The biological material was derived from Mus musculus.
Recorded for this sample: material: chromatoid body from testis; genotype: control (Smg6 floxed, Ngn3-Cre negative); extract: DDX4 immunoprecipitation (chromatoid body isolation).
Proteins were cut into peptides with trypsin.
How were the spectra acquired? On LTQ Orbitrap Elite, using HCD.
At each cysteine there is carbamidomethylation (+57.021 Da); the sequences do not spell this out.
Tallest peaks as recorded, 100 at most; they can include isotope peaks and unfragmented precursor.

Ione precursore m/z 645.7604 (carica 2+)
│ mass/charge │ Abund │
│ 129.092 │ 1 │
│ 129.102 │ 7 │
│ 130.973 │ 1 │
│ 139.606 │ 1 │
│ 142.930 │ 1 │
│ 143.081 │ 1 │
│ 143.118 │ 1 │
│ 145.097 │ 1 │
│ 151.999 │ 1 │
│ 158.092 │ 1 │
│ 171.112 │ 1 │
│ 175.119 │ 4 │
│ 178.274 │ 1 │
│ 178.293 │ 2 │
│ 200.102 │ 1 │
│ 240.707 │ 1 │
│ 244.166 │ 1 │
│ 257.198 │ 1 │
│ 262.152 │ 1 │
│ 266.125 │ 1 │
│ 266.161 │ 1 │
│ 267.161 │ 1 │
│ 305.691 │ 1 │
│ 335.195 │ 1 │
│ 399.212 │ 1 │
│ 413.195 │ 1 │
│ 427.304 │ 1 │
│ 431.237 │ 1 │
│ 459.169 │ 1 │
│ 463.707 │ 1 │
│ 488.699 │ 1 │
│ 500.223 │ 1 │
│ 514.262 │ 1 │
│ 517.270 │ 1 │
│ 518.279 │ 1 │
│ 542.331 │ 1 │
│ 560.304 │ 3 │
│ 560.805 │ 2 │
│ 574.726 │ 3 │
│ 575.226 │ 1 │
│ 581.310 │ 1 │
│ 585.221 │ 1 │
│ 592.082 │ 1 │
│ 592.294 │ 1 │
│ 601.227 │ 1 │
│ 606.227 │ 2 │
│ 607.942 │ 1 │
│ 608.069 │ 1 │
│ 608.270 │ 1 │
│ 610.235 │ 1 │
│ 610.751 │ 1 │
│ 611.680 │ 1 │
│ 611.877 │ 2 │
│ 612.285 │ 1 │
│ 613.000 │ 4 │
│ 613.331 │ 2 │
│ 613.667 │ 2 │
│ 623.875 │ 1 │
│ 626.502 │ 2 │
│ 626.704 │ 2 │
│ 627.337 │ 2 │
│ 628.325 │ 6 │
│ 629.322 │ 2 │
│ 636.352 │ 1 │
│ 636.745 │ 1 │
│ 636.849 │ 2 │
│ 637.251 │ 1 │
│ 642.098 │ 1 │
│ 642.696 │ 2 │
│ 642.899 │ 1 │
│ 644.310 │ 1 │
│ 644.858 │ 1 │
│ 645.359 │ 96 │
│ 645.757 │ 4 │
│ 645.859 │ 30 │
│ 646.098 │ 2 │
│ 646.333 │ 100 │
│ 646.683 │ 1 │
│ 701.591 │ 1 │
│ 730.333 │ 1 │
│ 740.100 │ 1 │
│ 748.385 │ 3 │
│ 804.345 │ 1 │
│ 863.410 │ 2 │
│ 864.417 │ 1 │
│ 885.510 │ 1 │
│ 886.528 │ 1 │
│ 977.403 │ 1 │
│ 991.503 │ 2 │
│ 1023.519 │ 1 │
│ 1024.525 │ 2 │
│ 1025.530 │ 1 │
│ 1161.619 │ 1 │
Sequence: AAGDGDCGSTHSR
Certainty: fairly high, 90%
Modifications: only the fixed ones
Theoretical neutral mass: 1289.5055 Da
Error: +0.6 ppm
Backbone bonds with an ion: 8 of 12
Protein match: Triokinase/FMN cyclase (Tkfc, Q8VC30)
Taxon: Mus musculus
Residues whose order the peaks leave open: G5-D6, C7-T10
Fragment annotation: b2+ = 143.081 | y1-NH3+ = 158.092 | y1+ = 175.119 | b3+ = 200.102 | y2+ = 262.152 | y3+ = 399.212 | y9++ = 488.699 | y11++ = 574.726 | y11++ 13C = 575.226 | y12-H2O++ = 601.227 | y12++ = 610.235 | precursor-H2O++ = 636.745 | precursor-H2O++ 13C = 637.251 | precursor++ = 645.757 | y7+ = 804.345